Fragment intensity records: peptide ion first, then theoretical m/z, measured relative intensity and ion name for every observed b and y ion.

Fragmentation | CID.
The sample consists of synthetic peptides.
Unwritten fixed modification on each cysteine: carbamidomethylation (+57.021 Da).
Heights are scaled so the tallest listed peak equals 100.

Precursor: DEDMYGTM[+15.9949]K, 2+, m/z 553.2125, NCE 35
245.077=33 [b2]
294.148=4 [y2]
360.104=47 [b3]
373.664=3 [y6^2+]
395.196=7 [y3]
431.178=5 [y7^2+]
452.217=65 [y4]
491.144=25 [b4]
495.699=7 [y8^2+]
615.281=77 [y5]
654.208=33 [b5]
711.229=5 [b6]
746.321=29 [y6]
812.277=3 [b7]
861.348=100 [y7]
959.312=9 [b8]

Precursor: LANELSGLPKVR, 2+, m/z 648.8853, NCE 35
274.187=3 [y2]
299.171=4 [b3]
402.282=3 [y3]
428.214=16 [b4]
435.282=6 [y8^2+]
499.335=72 [y4]
512.295=2 [b10^2+]
541.298=8 [b5]
556.825=48 [y10^2+]
592.343=18 [y11^2+]
612.419=11 [y5]
628.330=4 [b6]
669.441=52 [y6]
685.352=3 [b7]
756.473=100 [y7]
798.436=9 [b8]
869.557=43 [y8]
998.599=8 [y9]
1112.642=5 [y10]
1122.652=9 [b11]

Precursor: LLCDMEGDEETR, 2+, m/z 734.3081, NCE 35
227.175=3 [b2]
276.167=11 [y2]
387.206=10 [b3]
405.209=8 [y3]
483.695=3 [y8^2+]
502.233=8 [b4]
534.252=15 [y4]
621.224=100 [y10^2+]
633.273=12 [b5]
649.279=12 [y5]
677.766=15 [y11^2+]
706.300=67 [y6]
762.316=20 [b6]
819.338=4 [b7]
835.343=45 [y7]
934.365=8 [b8]
966.383=27 [y8]
1063.407=8 [b9]
1081.410=35 [y9]
1192.450=6 [b10]
1241.441=49 [y10]
1293.497=3 [b11]

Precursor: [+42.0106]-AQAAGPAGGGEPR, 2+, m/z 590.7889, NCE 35
242.114=19 [b2]
272.172=30 [y2]
313.151=51 [b3]
384.188=52 [b4]
401.214=9 [y3]
434.717=1 [y10^2+]
441.209=42 [b5]
458.236=5 [y4]
470.236=8 [y11^2+]
515.257=7 [y5]
534.265=11 [y12^2+]
538.262=3 [b6]
572.279=23 [y6]
609.299=9 [b7]
666.321=7 [b8]
723.342=7 [b9]
740.369=62 [y8]
780.363=11 [b10]
797.390=100 [y9]
868.427=16 [y10]
909.406=34 [b11]
939.464=6 [y11]

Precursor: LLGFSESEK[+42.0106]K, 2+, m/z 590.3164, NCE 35
227.175=18 [b2]
284.197=7 [b3]
317.218=6 [y2]
431.265=6 [b4]
446.261=3 [y3]
477.232=7 [y8^2+]
518.297=3 [b5]
533.293=9 [y4]
533.774=14 [y9^2+]
647.340=3 [b6]
662.336=9 [y5]
734.372=2 [b7]
749.368=40 [y6]
863.415=3 [b8]
896.436=9 [y7]
953.457=100 [y8]
1033.520=8 [b9]
1066.542=3 [y9]

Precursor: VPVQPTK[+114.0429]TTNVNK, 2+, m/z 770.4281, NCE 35
261.156=5 [y2]
296.197=3 [b3]
360.224=3 [y3]
424.255=20 [b4]
459.754=2 [y7^2+]
474.267=5 [y4]
510.278=3 [y8^2+]
521.308=1 [b5]
558.804=14 [y9^2+]
575.315=7 [y5]
622.356=8 [b6]
622.833=4 [y10^2+]
640.354=4 [b11^2+]
672.367=9 [y11^2+]
676.362=9 [y6]
697.375=4 [b12^2+]
720.894=58 [y12^2+]
864.494=5 [b7]
918.500=3 [y7]
965.541=4 [b8]
1019.548=4 [y8]
1066.589=3 [b9]
1116.601=100 [y9]
1180.632=5 [b10]
1244.659=10 [y10]
1279.700=8 [b11]
1343.728=11 [y11]
1393.743=2 [b12]

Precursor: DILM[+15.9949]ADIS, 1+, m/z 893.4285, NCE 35
489.238=4 [b4]
552.233=2 [y5]
560.275=5 [b5]
665.317=3 [y6]
675.302=16 [b6]
788.386=100 [b7]

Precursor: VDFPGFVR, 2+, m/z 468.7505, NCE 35
175.119=2 [y1]
215.103=17 [b2]
274.187=4 [y2]
288.169=5 [y5^2+]
362.171=100 [b3]
421.256=2 [y3]
478.277=13 [y4]
575.330=86 [y5]
722.398=41 [y6]
762.382=1 [b7]
837.425=6 [y7]

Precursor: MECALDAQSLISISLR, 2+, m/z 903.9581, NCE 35
288.203=3 [y2]
375.235=46 [y3]
421.121=6 [b3]
444.779=2 [y8^2+]
488.319=20 [y4]
492.158=5 [b4]
544.327=3 [y10^2+]
575.351=100 [y5]
601.841=9 [y11^2+]
605.242=11 [b5]
658.383=2 [y12^2+]
688.435=39 [y6]
720.269=17 [b6]
773.917=38 [y14^2+]
791.306=17 [b7]
801.519=18 [y7]
838.438=6 [y15^2+]
888.551=43 [y8]
919.365=11 [b8]
1006.397=11 [b9]
1016.610=24 [y9]
1087.647=23 [y10]
1119.481=19 [b10]
1202.674=43 [y11]
1232.565=44 [b11]
1315.758=13 [y12]
1319.597=16 [b12]
1386.795=4 [y13]
1432.681=24 [b13]
1519.713=3 [b14]
1546.826=3 [y14]
1632.797=3 [b15]

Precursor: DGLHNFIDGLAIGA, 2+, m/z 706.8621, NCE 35
260.160=5 [y3]
331.198=5 [y4]
501.303=1 [y6]
541.767=11 [b10^2+]
577.285=100 [b11^2+]
616.330=5 [y7]
633.828=74 [b12^2+]
662.338=30 [b13^2+]
684.310=2 [b6]
797.394=7 [b7]
912.421=4 [b8]
969.442=2 [b9]
1082.526=19 [b10]
1153.564=45 [b11]
1266.648=1 [b12]

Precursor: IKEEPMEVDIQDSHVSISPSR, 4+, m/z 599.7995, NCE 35
175.119=1 [y1]
223.622=4 [y4^2+]
242.186=5 [b2]
262.151=5 [y2]
280.164=2 [y5^2+]
294.831=2 [y8^3+]
299.166=3 [b5^2+]
323.680=4 [y6^2+]
359.204=11 [y3]
362.184=1 [y10^3+]
364.686=8 [b6^2+]
371.229=4 [b3]
373.214=5 [y7^2+]
404.870=3 [y11^3+]
429.207=21 [b7^2+]
441.743=8 [y8^2+]
442.565=25 [y12^3+]
446.236=17 [y4]
478.742=30 [b8^2+]
480.907=11 [y13^3+]
485.259=20 [y9^2+]
500.271=15 [b4]
513.930=39 [y14^3+]
536.255=24 [b9^2+]
542.773=27 [y10^2+]
551.259=6 [b14^3+]
556.944=14 [y15^3+]
559.320=10 [y5]
584.282=17 [b15^3+]
592.797=2 [b10^2+]
606.802=31 [y11^2+]
613.293=7 [b16^3+]
632.976=20 [y17^3+]
646.352=14 [y6]
650.987=2 [b17^3+]
656.826=10 [b11^2+]
663.344=38 [y12^2+]
675.990=3 [y18^3+]
679.998=13 [b18^3+]
712.349=10 [b19^3+]
714.340=11 [b12^2+]
719.004=6 [y19^3+]
720.857=100 [y13^2+]
728.365=19 [b6]
741.360=3 [b20^3+]
745.420=8 [y7]
757.856=5 [b13^2+]
761.702=12 [y20^3+]
770.392=50 [y14^2+]
826.385=12 [b14^2+]
834.913=12 [y15^2+]
857.407=18 [b7]
875.919=3 [b15^2+]
882.479=2 [y8]
900.433=5 [y16^2+]
919.435=9 [b16^2+]
948.960=1 [y17^2+]
956.476=6 [b8]
969.511=4 [y9]
975.977=4 [b17^2+]
1013.481=1 [y18^2+]
1071.503=9 [b9]